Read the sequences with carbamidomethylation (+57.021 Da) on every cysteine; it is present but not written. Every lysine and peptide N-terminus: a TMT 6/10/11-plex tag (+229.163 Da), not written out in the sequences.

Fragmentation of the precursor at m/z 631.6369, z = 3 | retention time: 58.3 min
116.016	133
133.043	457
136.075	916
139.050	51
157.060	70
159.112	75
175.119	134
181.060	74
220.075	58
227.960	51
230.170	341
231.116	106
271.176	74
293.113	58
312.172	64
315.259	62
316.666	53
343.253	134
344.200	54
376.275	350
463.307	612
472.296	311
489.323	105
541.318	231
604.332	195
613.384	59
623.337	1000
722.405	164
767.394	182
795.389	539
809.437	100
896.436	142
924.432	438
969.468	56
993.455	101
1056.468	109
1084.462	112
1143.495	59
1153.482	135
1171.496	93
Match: LECYECSVCSK [confident]
PTMs: only the fixed ones
Chemical formula: C73[13C]8H131N17[15N]2O26S3
Calculated monoisotopic mass: 1891.8884 Da
Bonds covered: 9 of 10
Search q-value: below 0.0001
Residues the ladder does not order: C3-Y4
Peak assignments:
133.04 → C(cam) immonium
136.08 → Y immonium
230.17 → cleaved tag
293.11 → internal YE
312.17 → y3²⁺
315.26 → a1
343.25 → b1
376.28 → y1
463.31 → y2
472.30 → b2
604.33 → a3
623.34 → y3
722.41 → y4
767.39 → a4
795.39 → b4
809.44 → y5
896.44 → a5
924.43 → b5
969.47 → y6
1056.47 → a6
1084.46 → b6
1143.50 → a7
1153.48 → b7-H2O
1171.50 → b7

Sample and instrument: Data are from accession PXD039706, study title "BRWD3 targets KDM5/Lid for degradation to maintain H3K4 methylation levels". Species sampled: Drosophila melanogaster. Experimental condition: material: embryos; time: 18-24 h after egg laying; extract: anti-HA immunoprecipitation; mixed conditions: BRWD3-HA IP and Oregon-R control IP, 3 replicates each. Protein digestion was performed with trypsin. Tandem mass spectra were obtained on Orbitrap Fusion by means of HCD fragmentation.